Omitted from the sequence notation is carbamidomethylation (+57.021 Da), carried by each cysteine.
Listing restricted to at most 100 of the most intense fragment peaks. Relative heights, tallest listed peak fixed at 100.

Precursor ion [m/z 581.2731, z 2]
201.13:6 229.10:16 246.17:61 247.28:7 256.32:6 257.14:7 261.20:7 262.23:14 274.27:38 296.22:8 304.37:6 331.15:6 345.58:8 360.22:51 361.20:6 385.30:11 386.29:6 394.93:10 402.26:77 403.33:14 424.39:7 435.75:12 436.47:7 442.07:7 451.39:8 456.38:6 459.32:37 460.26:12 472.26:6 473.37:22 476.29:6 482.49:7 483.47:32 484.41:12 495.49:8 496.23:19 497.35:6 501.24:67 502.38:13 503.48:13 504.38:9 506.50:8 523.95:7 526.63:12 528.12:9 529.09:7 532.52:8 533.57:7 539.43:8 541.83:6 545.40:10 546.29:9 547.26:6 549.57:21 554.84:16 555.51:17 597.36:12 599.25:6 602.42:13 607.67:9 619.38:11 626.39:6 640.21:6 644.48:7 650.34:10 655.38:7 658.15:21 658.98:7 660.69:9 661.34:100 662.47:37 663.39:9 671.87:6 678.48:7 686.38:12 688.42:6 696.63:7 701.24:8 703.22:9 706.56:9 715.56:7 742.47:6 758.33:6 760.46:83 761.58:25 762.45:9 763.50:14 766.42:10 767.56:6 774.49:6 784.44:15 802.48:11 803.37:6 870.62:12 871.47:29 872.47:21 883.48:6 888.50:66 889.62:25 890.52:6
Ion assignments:
  360.22 y3+
  459.32 y4+
  661.34 y6+
  760.46 y7+
  888.50 y8+
  274.27 b2+
  402.26 b3+
  501.24 b4+
  602.42 b5+
  802.48 b7+
  742.47 y7-H2O+
  871.47 y8-NH3+
  385.30 b3-NH3+
  686.38 b6-NH3+
  784.44 b7-H2O+
  246.17 a2+
  473.37 a4+
  774.49 a7+
  361.20 y3+ iso1
  403.33 b3+ iso1
  460.26 y4+ iso1
  502.38 b4+ iso1
  662.47 y6+ iso1
  761.58 y7+ iso1
  803.37 b7+ iso1
  889.62 y8+ iso1
Assignment: CLQVTTVGM[+15.9949]H
Conf.: secure
PTMs: oxidation on M9; Elemental formula: C47H80N14O16S2; Calculated mass: 1160.5318 Da; Matched intensity: 55%; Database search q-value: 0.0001; Neutral mass: 1160.532 Da; Order taken from the database: C1-L2, G8-H10

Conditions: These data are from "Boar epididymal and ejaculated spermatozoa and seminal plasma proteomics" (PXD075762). The sample was prepared from Sus scrofa domesticus. The sample: strain: Pietrain; material: epididymal spermatozoa; health: mature fertile; fraction: gel band 14; extract: SDS extraction, SDS-PAGE in-gel tryptic digest. Digestion of the proteins employed trypsin. The fragmentation method was CID, and the measurements were made on LTQ Orbitrap Velos. Fragment tolerance: 0.5 m/z.